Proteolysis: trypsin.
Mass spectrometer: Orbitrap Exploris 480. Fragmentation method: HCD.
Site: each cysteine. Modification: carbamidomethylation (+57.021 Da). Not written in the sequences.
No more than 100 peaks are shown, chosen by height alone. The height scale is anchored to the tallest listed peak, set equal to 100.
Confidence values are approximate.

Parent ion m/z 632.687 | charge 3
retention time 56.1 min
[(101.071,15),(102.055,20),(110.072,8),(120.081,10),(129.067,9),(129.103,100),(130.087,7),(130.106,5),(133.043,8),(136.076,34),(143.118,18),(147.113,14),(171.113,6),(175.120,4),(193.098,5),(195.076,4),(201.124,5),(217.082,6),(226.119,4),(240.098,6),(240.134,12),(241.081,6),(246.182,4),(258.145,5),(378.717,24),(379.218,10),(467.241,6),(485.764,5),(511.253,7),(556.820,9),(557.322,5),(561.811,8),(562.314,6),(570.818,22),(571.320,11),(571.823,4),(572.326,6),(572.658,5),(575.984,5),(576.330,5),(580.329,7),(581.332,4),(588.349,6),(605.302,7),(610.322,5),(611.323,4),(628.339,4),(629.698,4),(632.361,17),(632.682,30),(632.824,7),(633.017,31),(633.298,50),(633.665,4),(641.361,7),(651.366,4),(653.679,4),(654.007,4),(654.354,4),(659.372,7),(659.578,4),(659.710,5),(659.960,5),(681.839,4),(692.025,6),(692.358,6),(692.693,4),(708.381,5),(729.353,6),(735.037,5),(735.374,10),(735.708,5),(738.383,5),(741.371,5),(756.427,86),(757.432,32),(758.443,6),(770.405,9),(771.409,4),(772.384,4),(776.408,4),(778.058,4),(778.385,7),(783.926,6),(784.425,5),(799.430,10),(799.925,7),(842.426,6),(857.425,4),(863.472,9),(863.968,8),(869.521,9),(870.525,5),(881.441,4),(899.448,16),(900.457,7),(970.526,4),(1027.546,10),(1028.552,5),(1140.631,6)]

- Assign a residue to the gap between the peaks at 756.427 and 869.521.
  gap=113.094; residue=leucine or isoleucine (L/I); residue mass=113.084

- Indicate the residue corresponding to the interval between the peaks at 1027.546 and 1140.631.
  Subtraction gives 113.085, which matches the residue mass of leucine or isoleucine (L/I) (113.084).

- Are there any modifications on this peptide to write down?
  No, none to report.

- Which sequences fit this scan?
  GLKDNIEEKLPAGEGVVK, confident, 99%

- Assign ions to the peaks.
  imm(E) = 102.055; y1-H2O = 129.103; y1-NH3 = 130.087; y1-H2O M+1 = 130.106; a2 = 143.118; y1 = 147.113; b2 = 171.113; PAG internal = 226.119; y2 = 246.182; y8++ = 378.717; y8++ M+1 = 379.218; b5-NH3 = 511.253; b10-H2O++ = 561.811; b10-H2O++ M+1 = 562.314; b10++ = 570.818; b10++ M+1 = 571.320; b10++ M+2 = 571.823; y16+++ = 575.984; y12++ = 628.339; b6 = 641.361; y7 = 659.372; y8 = 756.427; y8 M+1 = 757.432; b7 = 770.405; b7 M+1 = 771.409; b15++ = 776.408; y15++ = 799.430; y15++ M+1 = 799.925; y16++ = 863.472; y16++ M+1 = 863.968; y9 = 869.521; y9 M+1 = 870.525; b8-H2O = 881.441; b8 = 899.448; b8 M+1 = 900.457; b9 = 1027.546; b9 M+1 = 1028.552; b10 = 1140.631